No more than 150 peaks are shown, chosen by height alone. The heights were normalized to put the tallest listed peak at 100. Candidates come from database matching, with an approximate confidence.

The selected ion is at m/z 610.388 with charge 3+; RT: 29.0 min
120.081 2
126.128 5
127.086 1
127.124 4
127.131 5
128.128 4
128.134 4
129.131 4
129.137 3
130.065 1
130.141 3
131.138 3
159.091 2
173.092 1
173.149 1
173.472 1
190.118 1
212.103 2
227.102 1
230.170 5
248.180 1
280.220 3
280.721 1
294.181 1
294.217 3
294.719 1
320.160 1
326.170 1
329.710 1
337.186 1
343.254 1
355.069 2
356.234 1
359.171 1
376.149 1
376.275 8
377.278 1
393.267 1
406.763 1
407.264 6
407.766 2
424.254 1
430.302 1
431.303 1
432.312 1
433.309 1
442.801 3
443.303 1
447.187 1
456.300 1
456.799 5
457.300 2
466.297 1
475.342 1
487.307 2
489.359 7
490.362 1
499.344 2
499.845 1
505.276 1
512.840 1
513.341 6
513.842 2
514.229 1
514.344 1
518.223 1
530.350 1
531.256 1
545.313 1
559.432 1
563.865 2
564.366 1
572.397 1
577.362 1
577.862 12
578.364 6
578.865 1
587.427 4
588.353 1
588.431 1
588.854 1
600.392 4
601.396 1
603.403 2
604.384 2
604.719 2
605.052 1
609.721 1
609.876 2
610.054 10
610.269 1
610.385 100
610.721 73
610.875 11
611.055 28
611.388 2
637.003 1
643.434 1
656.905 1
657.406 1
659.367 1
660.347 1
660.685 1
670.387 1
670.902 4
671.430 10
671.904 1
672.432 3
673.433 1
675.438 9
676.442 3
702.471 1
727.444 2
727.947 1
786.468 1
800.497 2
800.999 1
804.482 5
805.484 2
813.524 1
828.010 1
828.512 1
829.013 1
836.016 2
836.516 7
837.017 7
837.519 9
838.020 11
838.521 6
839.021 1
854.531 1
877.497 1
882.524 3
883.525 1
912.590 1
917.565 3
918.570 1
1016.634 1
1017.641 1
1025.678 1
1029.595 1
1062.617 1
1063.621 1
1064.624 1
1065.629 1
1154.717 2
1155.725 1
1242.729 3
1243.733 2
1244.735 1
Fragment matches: 126.128 -> tag reporter | 127.124 -> tag reporter | 127.131 -> tag reporter | 128.128 -> tag reporter | 128.134 -> tag reporter | 129.131 -> tag reporter | 129.137 -> tag reporter | 130.141 -> tag reporter | 131.138 -> tag reporter | 159.091 -> immonium W | 227.102 -> internal PE | 230.170 -> whole tag | 294.217 -> b1^2 | 294.719 -> b1^2 isotope | 326.170 -> internal PEV | 329.710 -> y3-17^2 | 376.275 -> y1 | 377.278 -> y1 isotope | 407.264 -> b3^2 | 407.766 -> b3^2 isotope | 456.799 -> b4^2 | 457.300 -> b4^2 isotope | 489.359 -> y2 | 490.362 -> y2 isotope | 513.341 -> b5^2 | 513.842 -> b5^2 isotope | 514.344 -> b5^2 2nd isotope | 559.432 -> a1 | 577.862 -> b6^2 | 578.364 -> b6^2 isotope | 578.865 -> b6^2 2nd isotope | 587.427 -> b1 | 588.431 -> b1 isotope | 604.384 -> precursor-18^3 | 604.719 -> precursor-18^3 isotope | 605.052 -> precursor-18^3 2nd isotope | 610.385 -> precursor^3 | 610.721 -> precursor^3 isotope | 611.055 -> precursor^3 2nd isotope | 611.388 -> precursor^3 3rd isotope | 670.902 -> b7^2 | 675.438 -> y3 | 676.442 -> y3 isotope | 727.444 -> b8^2 | 727.947 -> b8^2 isotope | 786.468 -> y4-18 | 804.482 -> y4 | 805.484 -> y4 isotope | 813.524 -> b3 | 912.590 -> b4 | 917.565 -> y5 | 918.570 -> y5 isotope | 1016.634 -> y6 | 1017.641 -> y6 isotope | 1025.678 -> b5 | 1154.717 -> b6 | 1155.725 -> b6 isotope | 1242.729 -> y8 | 1243.733 -> y8 isotope | 1244.735 -> y8 2nd isotope
Hits:
1. (+229.16)-K(+229.16)PEVLEWLK(+229.16): near certain
Mods: a TMT 6/10/11-plex tag on the N-terminus, a TMT 6/10/11-plex tag on K1 and a TMT 6/10/11-plex tag on K9 | Elemental formula: C79[13C]12H148N15[15N]3O20 | Theoretical neutral mass: 1828.1431 Da | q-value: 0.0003 | Protein's organism: Chaetomium thermophilum | Residues the ladder does not order: P2-E3

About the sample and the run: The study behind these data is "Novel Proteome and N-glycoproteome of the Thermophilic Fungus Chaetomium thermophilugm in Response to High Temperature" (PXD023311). The sample derives from Thermochaetoides thermophila. Recorded for this sample: strain: CGMCC 3.17990; material: mycelium; medium: CCM medium; time: 3 days growth; temperature: 30, 50 and 55 °C mixed in one TMT set; fraction: 17. The digesting enzyme was trypsin. Fragmentation: HCD; instrument: Q Exactive Plus.